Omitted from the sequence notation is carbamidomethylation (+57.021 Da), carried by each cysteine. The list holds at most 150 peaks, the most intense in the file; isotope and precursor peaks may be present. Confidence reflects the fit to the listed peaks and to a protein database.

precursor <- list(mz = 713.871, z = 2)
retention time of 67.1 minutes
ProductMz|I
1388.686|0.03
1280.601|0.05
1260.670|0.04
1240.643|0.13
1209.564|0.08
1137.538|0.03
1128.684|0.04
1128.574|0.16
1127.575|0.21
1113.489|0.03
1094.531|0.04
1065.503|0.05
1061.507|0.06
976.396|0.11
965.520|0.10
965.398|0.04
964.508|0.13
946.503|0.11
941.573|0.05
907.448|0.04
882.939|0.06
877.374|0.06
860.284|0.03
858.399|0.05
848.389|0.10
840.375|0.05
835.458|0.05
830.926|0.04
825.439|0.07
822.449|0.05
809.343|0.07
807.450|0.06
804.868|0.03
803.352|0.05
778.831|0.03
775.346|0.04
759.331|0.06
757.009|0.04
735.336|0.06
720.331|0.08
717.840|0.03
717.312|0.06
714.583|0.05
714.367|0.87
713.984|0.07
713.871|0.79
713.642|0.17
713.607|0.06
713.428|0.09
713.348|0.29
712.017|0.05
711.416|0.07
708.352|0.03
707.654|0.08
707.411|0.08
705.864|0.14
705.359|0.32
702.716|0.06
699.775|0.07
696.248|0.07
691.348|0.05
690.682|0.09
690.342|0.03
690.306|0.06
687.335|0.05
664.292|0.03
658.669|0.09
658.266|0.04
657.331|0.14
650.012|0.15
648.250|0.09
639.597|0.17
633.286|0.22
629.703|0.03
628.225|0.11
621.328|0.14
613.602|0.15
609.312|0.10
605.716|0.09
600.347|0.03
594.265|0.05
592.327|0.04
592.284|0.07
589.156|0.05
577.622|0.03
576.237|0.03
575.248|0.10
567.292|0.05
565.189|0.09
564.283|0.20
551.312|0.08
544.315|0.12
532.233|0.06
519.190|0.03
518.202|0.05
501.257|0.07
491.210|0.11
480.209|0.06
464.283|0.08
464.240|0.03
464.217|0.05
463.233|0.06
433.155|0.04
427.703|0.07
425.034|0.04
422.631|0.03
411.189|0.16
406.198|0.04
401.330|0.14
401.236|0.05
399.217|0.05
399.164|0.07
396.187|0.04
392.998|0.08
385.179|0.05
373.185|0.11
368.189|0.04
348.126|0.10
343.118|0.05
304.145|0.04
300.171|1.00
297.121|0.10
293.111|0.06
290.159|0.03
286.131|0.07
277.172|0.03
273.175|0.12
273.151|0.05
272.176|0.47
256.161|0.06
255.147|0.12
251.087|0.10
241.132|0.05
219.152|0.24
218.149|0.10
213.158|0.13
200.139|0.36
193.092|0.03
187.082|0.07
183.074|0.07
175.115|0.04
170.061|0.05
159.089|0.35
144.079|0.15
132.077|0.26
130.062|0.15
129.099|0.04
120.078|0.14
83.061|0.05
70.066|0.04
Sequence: WLYEQGVSFVAK
Match confidence: 0.99
Other contenders: none close
Formula: C69H99N15O18
Monoisotopic mass: 1425.7293 Da
Cleavages seen: 9 of 11
Protein match: Putative NAD(P)H-dependent oxidoreductase 1 (L484_012247, W9RMY9)
Protein positions: 254-265
Observed mass: 1425.727 Da
Identified fragments:
  218.149 y2+
  464.283 y4+
  551.312 y5+
  707.411 y7+
  835.458 y8+
  964.508 y9+
  1127.575 y10+
  564.283 y10++
  1240.643 y11+
  300.171 b2+
  463.233 b3+
  592.284 b4+
  720.331 b5+
  1209.564 b10+
  1280.601 b11+
  200.139 y2-H2O+
  946.503 y9-H2O+
  759.331 b6-H2O+
  858.399 b7-H2O+
  272.176 a2+
  705.359 precursor-NH3++
  713.871 precursor++
  406.198 int. LYE
  120.078 imm(F)
  159.089 imm(W)
  464.240 b3+ isotope
  705.864 precursor-NH3++ isotope
  714.367 precursor++ isotope
  965.520 y9+ isotope
  1128.574 y10+ isotope

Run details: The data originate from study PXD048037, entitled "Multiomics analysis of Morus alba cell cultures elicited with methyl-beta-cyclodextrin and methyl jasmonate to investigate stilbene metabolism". Sample origin: Morus alba. Lyophilized cells washed, phenol protein extraction, methanol/ammonium acetate precipitation, trypsin digestion, C18 cleanup; Agilent 1290 UHPLC with AdvanceBio Peptide mapping column, 3-40% ACN gradient, 6550 iFunnel Q-TOF, Auto MS/MS top 20, label-free. Sample details: material: suspension culture cells; extract: total protein, phenol extraction, tryptic digest; time: 48 h. Digestion: trypsin. Instrument: 6550 iFunnel Q-TOF LC/MS (fragmentation by CID).